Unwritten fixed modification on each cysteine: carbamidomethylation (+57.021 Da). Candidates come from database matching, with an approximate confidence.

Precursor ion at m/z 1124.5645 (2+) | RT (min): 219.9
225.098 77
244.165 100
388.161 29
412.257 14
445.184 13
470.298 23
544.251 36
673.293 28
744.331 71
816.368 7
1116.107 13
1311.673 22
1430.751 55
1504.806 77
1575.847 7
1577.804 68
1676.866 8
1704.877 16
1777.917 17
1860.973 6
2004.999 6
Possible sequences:
1) SHYGVEAPEAAFDSAVLFLPK (very likely, 90%)
Modifications: none
Formula: C105H154N24O31
Calculated monoisotopic mass: 2247.1212 Da
Share of listed intensity explained: 68%
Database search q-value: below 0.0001
Protein's organism: Pseudomonas putida
Measured neutral mass: 2247.114 Da
Order not fixed by the main ion series: S1-H2, P8-V16, L17-L19, P20-K21
Explained peaks: y2 at 244.165 | y14 at 1504.806 | y15 at 1575.847 | y16 at 1704.877 | y18 at 1860.973 | b2 at 225.098 | b3 at 388.161 | b4 at 445.184 | b5 at 544.251 | b6 at 673.293 | b7 at 744.331 | b16²⁺ at 816.368

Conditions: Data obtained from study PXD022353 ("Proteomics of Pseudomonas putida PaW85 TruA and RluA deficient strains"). Source organism: Pseudomonas putida KT2440. Recorded for this sample: strain: PaW85 (KT2440 isogenic); material: whole cells; genotype: rluA deletion; medium: M9 glucose + casamino acids; time: mid-log phase. enzyme=trypsin. Mass spectrometer used: LTQ Orbitrap XL.